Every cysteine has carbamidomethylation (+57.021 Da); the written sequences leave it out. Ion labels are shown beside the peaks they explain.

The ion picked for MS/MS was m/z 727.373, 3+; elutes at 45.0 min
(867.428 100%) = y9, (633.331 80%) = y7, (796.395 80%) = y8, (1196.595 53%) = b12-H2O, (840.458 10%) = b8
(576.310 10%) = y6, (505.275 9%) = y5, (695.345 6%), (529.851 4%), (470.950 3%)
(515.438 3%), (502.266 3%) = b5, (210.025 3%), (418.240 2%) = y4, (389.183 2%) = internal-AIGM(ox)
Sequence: IAIGM(ox)PLQSDATVAYGASSVGR (0.90)
Elemental formula: C93H154N26O32S | Intensity explained: 95% | Cleavages seen: 8 of 21 | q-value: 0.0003 | Taxon: Clavibacter nebraskensis | Observed mass: 2179.097 Da | Stretches of unproven order: I1-M5, P6-Q8, S9-V13, S19-R22

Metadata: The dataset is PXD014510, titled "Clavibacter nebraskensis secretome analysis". The sample is from Clavibacter nebraskensis NCPPB 2581. Sample details: material: bacterial secretome; strain: DOAB232 (weakly aggressive); medium: tomato xylem sap (non-host). Protease used: trypsin. The spectra were recorded on Q Exactive.